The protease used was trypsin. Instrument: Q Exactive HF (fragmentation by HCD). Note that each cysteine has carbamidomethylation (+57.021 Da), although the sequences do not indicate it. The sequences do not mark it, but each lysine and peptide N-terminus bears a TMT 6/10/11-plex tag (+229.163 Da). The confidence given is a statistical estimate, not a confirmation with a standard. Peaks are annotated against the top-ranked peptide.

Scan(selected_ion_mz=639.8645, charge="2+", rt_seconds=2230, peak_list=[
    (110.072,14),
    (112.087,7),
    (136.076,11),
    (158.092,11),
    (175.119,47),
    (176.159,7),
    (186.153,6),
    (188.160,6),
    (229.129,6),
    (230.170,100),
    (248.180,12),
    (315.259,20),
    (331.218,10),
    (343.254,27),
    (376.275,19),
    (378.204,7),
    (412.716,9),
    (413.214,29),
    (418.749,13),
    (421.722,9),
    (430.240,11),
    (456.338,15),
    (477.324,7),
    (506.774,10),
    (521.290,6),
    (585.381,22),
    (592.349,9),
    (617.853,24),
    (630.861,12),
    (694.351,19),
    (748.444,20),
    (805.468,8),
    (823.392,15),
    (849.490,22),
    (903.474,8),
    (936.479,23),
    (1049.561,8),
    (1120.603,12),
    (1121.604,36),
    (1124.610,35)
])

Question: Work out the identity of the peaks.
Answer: 112.087 (imm. R-NH3); 136.076 (imm. Y); 158.092 (y1-NH3); 175.119 (y1); 229.129 (y2-NH3); 230.170 (cleaved tag); 315.259 (a1); 343.254 (b1); 413.214 (y4-NH3); 430.240 (y4); 456.338 (b2); 585.381 (b3); 630.861 (precursor-H2O^2+); 694.351 (y6); 748.444 (b4); 823.392 (y7); 849.490 (b5); 936.479 (y8)

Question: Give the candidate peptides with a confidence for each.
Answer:
  LLEYTPSAR | almost certain